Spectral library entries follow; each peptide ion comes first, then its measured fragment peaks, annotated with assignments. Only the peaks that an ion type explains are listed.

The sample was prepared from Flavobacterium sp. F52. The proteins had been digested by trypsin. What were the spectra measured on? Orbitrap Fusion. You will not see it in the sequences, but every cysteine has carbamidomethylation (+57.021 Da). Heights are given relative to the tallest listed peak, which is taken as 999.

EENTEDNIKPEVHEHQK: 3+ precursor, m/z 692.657
231.098	95	a2
259.091	41	b2
355.125	55	b3-18
456.171	119	b4-18
460.165	40	internal NTED
474.181	61	b4
502.250	216	y8^2
566.298	113	y9^2
585.215	75	b5-18
613.831	127	y10-18^2
622.840	49	y10^2
686.653	999	parent-18^3
690.811	94	b12-18^2
737.377	205	y12^2
801.893	121	y13^2
802.393	188	y13^2 M+1
852.429	57	y14^2
852.923	99	y14^2 M+1
853.419	142	y14^2 M+2
892.390	81	b15-18^2
909.442	290	y15^2
928.350	42	b8-17
945.384	39	b8
973.954	114	y16^2
1003.493	107	y8
Chance of being right: 99%

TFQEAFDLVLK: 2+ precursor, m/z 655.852
249.124	201	b2
260.199	180	y2
276.135	92	internal FQ
334.140	95	internal AFD
359.263	112	y3
377.181	370	b3
472.348	159	y4
522.789	889	y9-18^2
531.794	250	y9^2
587.375	374	y5
596.818	212	y10-17^2
605.327	79	y10^2
717.413	102	y6-17
734.443	469	y6
805.481	999	y7
934.521	977	y8
1045.560	275	y9-17
1062.586	650	y9
Chance of being right: 99%

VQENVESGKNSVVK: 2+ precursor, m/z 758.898
357.173	179	b3
432.278	104	y4
471.215	253	b4
542.289	369	a5
570.289	123	b5
586.773	153	b11^2
627.304	198	b12-18^2
636.824	481	y12-17^2
645.335	358	y12^2
699.331	175	b6
700.850	440	y13-17^2
709.368	589	y13^2
709.866	649	y13^2 M+1
731.436	324	y7
749.895	317	parent-18^2
750.387	999	parent-17^2
818.468	257	y8
947.509	533	y9
1272.618	212	y12-17
Chance of being right: 99%

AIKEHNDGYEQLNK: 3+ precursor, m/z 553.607
261.157	81	y2
347.186	191	b6^2
357.209	39	y3-17
374.240	78	y3
397.708	52	y6^2
404.699	262	b7^2
492.236	124	y12^3
502.297	181	y4
514.740	135	b9^2
529.927	130	y13^3
547.606	123	parent-18^3
547.933	379	parent-17^3
551.328	82	a5
570.250	81	b10-18^2
579.264	124	b10^2
579.320	115	b5
579.764	152	b10^2 M+1
609.276	163	y10^2
613.327	58	y5-18
631.340	300	y5
634.782	54	b11-17^2
643.289	223	b11^2
643.795	254	b11^2 M+1
664.792	132	y11-18^2
673.800	224	y11^2
691.320	75	b12-17^2
699.835	108	b12^2
728.843	149	y12-18^2
729.335	155	y12-17^2
729.841	238	y12-17^2 M+1
737.847	983	y12^2
738.349	999	y12^2 M+1
794.399	110	y6
851.422	289	y7
865.420	51	b8
966.453	84	y8
1080.490	71	y9
Chance of being right: 99%

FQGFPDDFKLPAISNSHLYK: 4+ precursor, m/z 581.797
276.134	134	b2
310.173	89	y2
328.113	122	internal PDD
333.153	440	b3
475.180	90	internal FPDD
560.314	355	y4
565.301	598	y10^2
603.279	360	internal PDDFK
613.331	93	y11-17^2
615.654	527	y16^3
615.986	999	y16^3 M+1
621.843	128	y11^2
647.348	125	y5
761.391	304	y6
848.422	664	y7
913.972	86	y16-18^2
922.977	335	y16^2
923.477	461	y16^2 M+1
961.508	203	y8
1129.601	205	y10
Chance of being right: 99%